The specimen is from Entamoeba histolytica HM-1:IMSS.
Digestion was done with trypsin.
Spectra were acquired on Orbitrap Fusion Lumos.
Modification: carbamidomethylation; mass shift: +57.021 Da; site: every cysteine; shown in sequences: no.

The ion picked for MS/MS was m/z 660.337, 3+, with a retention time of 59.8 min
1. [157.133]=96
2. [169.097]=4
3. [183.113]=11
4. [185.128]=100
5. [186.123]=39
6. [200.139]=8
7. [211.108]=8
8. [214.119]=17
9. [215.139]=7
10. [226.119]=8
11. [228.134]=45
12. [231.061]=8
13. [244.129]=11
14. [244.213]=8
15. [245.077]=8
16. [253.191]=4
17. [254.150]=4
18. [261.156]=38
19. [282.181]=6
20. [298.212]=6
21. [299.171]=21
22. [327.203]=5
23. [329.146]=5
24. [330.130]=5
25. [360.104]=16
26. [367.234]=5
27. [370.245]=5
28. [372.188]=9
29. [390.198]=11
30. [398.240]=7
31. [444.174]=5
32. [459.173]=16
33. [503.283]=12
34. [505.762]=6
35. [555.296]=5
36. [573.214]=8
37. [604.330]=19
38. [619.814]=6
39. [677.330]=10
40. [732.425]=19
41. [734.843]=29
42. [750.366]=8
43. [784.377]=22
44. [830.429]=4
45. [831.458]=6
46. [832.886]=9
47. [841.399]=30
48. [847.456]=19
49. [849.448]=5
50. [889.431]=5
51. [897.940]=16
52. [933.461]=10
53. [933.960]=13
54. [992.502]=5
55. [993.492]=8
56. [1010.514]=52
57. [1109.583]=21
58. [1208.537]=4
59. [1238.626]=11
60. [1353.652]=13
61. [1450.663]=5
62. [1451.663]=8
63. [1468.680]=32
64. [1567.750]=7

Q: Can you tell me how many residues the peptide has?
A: It contains 17 residues.

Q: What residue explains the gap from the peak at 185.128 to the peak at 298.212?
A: The distance between the peaks is 113.084, which fits the residue mass of leucine or isoleucine (L/I), 113.084.

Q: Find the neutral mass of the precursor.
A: The calculation (m/z − 1.00728) × 3 returns 1977.989 Da.

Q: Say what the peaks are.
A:
- 157.13: a2
- 185.13: b2
- 186.12: int. NV-CO
- 200.14: int. LN-CO
- 214.12: int. NV
- 215.14: int. TL
- 228.13: int. LN
- 231.06: int. DD
- 244.13: y2-NH3
- 245.08: int. DE
- 261.16: y2
- 298.21: b3
- 299.17: int. ALN
- 327.20: int. LNV
- 329.15: int. NVD
- 330.13: int. VDD
- 360.10: int. DDE
- 372.19: y3-H2O
- 390.20: y3
- 398.24: int. ALNV
- 444.17: int. NVDD
- 459.17: int. VDDE
- 503.28: y4
- 505.76: y8^2+
- 555.30: y9^2+
- 604.33: y5
- 619.81: y10^2+
- 677.33: y11^2+
- 732.43: y6
- 734.84: y12^2+
- 784.38: y13^2+
- 830.43: y7-NH3
- 832.89: y14-NH3^2+
- 841.40: y14^2+
- 847.46: y7
- 889.43: y15-NH3^2+
- 897.94: y15^2+
- 933.46: y16^2+
- 933.96: y16^2+ 13C
- 992.50: y8-H2O
- 993.49: y8-NH3
- 1010.51: y8
- 1109.58: y9
- 1238.63: y10
- 1353.65: y11
- 1450.66: y12-H2O
- 1451.66: y12-NH3
- 1468.68: y12
- 1567.75: y13

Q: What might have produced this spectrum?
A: {"IALNVDDEVYDKTLENK": "firm, 99%"}

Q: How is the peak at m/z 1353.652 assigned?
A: Identity of m/z 1353.652: y11 - the last 11 residues (DEVYDKTLENK), charge 1+.